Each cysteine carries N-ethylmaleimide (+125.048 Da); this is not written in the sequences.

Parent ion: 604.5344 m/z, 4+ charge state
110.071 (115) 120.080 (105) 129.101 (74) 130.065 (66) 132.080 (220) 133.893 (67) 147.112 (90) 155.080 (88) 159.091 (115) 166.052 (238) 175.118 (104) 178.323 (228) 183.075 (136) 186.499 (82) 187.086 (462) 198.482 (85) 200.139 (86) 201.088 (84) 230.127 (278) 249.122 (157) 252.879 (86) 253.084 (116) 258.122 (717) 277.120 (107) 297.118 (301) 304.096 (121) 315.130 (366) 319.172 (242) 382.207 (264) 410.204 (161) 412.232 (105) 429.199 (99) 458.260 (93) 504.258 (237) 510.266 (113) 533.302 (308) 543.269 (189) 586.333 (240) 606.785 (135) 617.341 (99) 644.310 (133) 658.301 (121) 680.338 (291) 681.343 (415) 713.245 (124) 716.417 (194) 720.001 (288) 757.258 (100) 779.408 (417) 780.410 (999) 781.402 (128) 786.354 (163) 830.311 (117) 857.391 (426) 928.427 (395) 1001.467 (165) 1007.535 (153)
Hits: {"AWVETRPMSEATQAAQDMHAGK": "90%"}
Molecular formula: C101H159N31O34S2
Mass error: -0.9 ppm
Explained intensity: 30%
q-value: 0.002
Residues the ladder does not order: A1-W2, V3-Q13, H19-G21
What each peak is: 147.112 = y1, 412.232 = y4, 543.269 = y5, 658.301 = y6, 786.354 = y7, 857.391 = y8, 429.199 = y8++, 928.427 = y9, 720.001 = y20+++, 258.122 = b2, 129.101 = y1-H2O, 230.127 = a2, 315.130 = internal-AQD, 110.071 = imm(H), 159.091 = imm(W)

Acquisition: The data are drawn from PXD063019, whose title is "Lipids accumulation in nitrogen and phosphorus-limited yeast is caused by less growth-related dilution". Organisms in this study: Yarrowia lipolytica and Rhodotorula toruloides. Sample details: strain: IFO0880; material: cells; method: label-free data-dependent acquisition, Orbitrap Fusion Lumos. Enzyme: trypsin. The technique used to fragment the peptides was HCD.